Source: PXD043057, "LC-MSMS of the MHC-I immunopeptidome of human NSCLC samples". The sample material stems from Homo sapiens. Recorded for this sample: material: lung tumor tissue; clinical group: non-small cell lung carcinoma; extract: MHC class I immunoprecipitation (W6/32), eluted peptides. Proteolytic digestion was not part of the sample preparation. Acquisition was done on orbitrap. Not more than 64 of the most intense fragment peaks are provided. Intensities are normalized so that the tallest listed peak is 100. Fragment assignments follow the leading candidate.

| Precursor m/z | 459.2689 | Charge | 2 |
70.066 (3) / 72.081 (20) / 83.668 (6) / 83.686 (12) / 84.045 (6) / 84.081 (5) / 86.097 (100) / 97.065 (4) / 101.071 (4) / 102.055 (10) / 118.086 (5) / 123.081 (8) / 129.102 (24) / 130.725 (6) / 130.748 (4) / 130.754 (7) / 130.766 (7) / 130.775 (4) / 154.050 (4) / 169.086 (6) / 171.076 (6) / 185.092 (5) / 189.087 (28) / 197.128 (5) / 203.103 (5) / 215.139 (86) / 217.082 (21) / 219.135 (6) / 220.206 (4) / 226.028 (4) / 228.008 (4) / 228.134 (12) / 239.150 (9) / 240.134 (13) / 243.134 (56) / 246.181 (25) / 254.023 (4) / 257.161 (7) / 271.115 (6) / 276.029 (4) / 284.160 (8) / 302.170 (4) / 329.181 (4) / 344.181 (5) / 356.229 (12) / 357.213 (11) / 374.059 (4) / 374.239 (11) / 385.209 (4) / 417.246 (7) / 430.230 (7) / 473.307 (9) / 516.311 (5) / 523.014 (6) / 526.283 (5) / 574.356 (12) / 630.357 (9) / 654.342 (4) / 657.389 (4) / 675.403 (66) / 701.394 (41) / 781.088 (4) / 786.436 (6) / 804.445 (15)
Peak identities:
* 118.086 = y1
* 246.181 = y2
* 374.239 = y3
* 473.307 = y4
* 574.356 = y5
* 675.403 = y6
* 804.445 = y7
* 243.134 = b2
* 344.181 = b3
* 356.229 = y3-18
* 357.213 = y3-17
* 657.389 = y6-18
* 786.436 = y7-18
* 526.283 = b5-18
* 654.342 = b6-18
* 215.139 = a2
* 185.092 = internal-TT-18
* 203.103 = internal-TT
* 228.134 = internal-VQ
* 257.161 = internal-QK
* 284.160 = internal-TTV-18
* 302.170 = internal-TTV
* 329.181 = internal-TVQ
* 430.230 = internal-TTVQ
* 72.081 = immonium V
* 84.045 = immonium E-18
* 84.081 = immonium K-17
* 86.097 = immonium L/I
* 101.071 = immonium Q
* 102.055 = immonium E
Candidate sequences:
1. LETTVQKV: high, 99%
Modifications: none; Monoisotopic mass: 916.5229 Da; Mass error: +0.3 ppm; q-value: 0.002; Source protein: U4/U6.U5 tri-snRNP-associated protein 1 (SART1, O43290); Species: Homo sapiens; Neutral mass: 916.523 Da